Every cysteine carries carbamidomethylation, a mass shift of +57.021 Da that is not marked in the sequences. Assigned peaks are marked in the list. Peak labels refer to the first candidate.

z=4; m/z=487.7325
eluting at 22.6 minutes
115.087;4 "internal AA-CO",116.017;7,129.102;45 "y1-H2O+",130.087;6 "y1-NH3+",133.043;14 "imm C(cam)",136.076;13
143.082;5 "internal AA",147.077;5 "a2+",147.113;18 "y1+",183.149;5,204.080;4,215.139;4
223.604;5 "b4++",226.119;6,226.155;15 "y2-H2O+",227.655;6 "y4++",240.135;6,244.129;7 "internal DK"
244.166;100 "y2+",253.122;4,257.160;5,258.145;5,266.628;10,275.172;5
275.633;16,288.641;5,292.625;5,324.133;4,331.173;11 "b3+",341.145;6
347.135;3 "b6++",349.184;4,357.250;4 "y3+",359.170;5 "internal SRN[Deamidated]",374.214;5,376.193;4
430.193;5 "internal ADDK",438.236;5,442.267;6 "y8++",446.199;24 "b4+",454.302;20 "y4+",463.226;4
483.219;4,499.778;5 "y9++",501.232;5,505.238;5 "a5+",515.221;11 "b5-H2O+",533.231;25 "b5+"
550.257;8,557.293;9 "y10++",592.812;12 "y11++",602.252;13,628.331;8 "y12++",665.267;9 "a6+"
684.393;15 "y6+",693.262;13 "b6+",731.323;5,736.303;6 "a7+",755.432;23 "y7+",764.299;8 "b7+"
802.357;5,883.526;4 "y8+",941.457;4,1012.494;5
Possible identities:
1. SSRN[Deamidated]SCAADDKATEPLPK (prob. 99%)
Modified residues: deamidation on N4
Elemental formula: C78H130N24O32S
Error: +0.3 ppm
Intensity explained: 72%
Protein match: Glycine amidinotransferase, mitochondrial (GATM, P50440)
Protein's organism: Homo sapiens
Observed mass: 1946.901 Da
Order not shown by the fragments: S1-R3, T13-E14

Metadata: Organism of origin: Homo sapiens. Sample details: clinical group: histologically normal; time: adult; material: pancreas; extract: basic reversed-phase peptide fractionation; method: basic reversed-phase fractionation, LTQ Orbitrap Elite; fraction: 11. Precursor fragmentation: HCD.